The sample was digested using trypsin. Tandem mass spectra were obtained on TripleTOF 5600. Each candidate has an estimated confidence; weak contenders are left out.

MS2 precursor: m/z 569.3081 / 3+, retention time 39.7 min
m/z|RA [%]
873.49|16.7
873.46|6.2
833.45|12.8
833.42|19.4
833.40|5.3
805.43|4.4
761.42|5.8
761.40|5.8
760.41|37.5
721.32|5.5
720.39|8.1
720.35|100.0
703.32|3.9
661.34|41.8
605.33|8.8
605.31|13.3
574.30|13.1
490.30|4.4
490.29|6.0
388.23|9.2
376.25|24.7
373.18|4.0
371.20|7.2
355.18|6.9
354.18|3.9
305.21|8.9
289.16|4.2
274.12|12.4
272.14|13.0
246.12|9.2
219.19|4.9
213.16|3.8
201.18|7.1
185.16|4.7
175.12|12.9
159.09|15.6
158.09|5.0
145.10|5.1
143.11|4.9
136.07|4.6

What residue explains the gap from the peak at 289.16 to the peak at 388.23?
The residue matching the gap of 99.07 is valine (V), residue mass 99.07.

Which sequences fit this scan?
(+304.21)-ANDDIIVSWVNR
How sure: near certain
Alternatives: none

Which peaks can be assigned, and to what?
* 158.09 = y1-17
* 159.09 = immonium W
* 175.12 = y1
* 246.12 = int SW-28
* 272.14 = y2-17
* 274.12 = int SW
* 289.16 = y2
* 371.20 = y3-17
* 373.18 = int VSW
* 376.25 = b1
* 388.23 = y3
* 490.29 = b2
* 574.30 = y4
* 605.33 = b3
* 661.34 = y5
* 703.32 = b4-17
* 720.35 = b4
* 760.41 = y6
* 805.43 = a5
* 833.42 = b5
* 873.49 = y7

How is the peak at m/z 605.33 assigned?
The peak at m/z 605.33 is b3: the first 3 residues (AND), charge 1+.